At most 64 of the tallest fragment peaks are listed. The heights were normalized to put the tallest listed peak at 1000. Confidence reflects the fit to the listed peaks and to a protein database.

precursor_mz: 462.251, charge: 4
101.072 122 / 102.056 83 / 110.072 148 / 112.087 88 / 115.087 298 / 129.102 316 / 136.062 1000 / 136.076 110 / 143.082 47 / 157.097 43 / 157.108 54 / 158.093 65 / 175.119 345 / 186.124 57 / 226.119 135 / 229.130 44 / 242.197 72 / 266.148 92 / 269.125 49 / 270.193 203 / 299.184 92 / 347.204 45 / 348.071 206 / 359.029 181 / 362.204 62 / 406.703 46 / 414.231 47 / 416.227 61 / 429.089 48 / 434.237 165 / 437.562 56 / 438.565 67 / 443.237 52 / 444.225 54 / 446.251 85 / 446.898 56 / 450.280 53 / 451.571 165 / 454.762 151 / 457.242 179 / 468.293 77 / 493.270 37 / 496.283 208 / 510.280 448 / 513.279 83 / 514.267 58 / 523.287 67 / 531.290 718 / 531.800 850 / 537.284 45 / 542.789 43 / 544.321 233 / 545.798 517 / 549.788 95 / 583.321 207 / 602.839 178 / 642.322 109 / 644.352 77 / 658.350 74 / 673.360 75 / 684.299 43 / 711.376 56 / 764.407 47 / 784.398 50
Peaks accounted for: 175.119 -> y1 +R; 347.204 -> y3 +TA; 434.237 -> y4 +S; 531.290 -> y5 +P; 266.148 -> y5(2+); 143.082 -> b2 +AA; 299.184 -> b3 +R; 362.204 -> b7(2+); 446.251 -> b9(2+) +PA; 510.280 -> b10(2+) +Q; 545.798 -> b11(2+) +A; 658.350 -> b13(2+) +PQ; 157.108 -> y1-18; 158.093 -> y1-17; 229.130 -> y2-17; 416.227 -> y4-18; 513.279 -> y5-18; 514.267 -> y5-17; 642.322 -> y6-17; 537.284 -> b11-17(2+); 115.087 -> a2; 269.125 -> PGN internal; 101.072 -> imm Q; 112.087 -> imm R-17
Putative peptide: AARPGNRPAQAPQPSTAR
Probability: 99%
PTMs: none
Chemical formula: C76H128N30O24
Bond coverage: 10 of 17
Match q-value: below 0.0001
Source protein: Transcription factor RfeG (NCU01938, V5IRE0)
Location: 2-19
Organism: Neurospora crassa
Order taken from the database: P4-R7, P8-A9, P12-Q13, T16-A17

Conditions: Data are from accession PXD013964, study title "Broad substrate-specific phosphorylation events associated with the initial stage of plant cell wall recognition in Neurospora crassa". organism=Neurospora crassa. Peptides were generated by digestion with trypsin. Which instrument? Q Exactive.